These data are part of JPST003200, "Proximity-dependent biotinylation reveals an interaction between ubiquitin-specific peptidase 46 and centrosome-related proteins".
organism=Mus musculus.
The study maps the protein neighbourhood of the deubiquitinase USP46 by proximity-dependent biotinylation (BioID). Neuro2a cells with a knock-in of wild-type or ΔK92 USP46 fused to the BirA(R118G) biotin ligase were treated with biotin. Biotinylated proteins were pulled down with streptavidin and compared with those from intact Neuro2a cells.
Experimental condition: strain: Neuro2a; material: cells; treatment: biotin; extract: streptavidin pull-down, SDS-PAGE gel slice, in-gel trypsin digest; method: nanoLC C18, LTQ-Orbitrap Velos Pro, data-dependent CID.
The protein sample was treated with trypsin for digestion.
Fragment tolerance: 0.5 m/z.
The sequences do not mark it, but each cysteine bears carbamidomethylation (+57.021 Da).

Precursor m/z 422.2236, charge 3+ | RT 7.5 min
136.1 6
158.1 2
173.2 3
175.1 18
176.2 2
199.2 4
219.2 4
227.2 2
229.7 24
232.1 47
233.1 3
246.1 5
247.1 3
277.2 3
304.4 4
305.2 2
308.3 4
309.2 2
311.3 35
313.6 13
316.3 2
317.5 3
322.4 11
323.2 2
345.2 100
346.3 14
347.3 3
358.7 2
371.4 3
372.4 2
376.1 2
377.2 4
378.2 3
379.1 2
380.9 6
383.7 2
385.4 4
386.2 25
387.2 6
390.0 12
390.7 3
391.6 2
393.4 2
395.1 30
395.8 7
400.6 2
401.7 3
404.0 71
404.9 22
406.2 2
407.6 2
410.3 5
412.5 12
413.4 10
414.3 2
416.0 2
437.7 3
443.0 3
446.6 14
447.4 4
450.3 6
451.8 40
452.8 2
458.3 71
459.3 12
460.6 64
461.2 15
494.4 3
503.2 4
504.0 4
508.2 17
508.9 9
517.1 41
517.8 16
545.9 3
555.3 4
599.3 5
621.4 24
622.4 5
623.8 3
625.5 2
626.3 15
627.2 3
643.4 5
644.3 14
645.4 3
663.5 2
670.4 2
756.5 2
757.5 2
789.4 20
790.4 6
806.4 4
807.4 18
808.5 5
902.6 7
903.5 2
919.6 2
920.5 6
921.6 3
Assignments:
175.1 y1
232.1 y2
345.2 y3
458.3 y4
229.7 y4^2+
621.4 y5
311.3 y5^2+
644.3 b6
807.4 b7
404.0 b7^2+
920.5 b8
460.6 b8^2+
517.1 b9^2+
158.1 y1-NH3
555.3 b5-H2O
626.3 b6-H2O
313.6 b6-H2O^2+
789.4 b7-H2O
451.8 b8-H2O^2+
508.2 b9-H2O^2+
136.1 imm(Y)
459.3 y4 M+1
622.4 y5 M+1
645.4 b6 M+1
790.4 b7-H2O M+1
808.5 b7 M+1
921.6 b8 M+1
Candidate: Q(+0.98)KADEAYLIGR [85%]
Modified residues: deamidation on Q1 | Formula: C55H89N15O19 | Calculated mass: 1263.6459 Da | Mass error: +2.4 ppm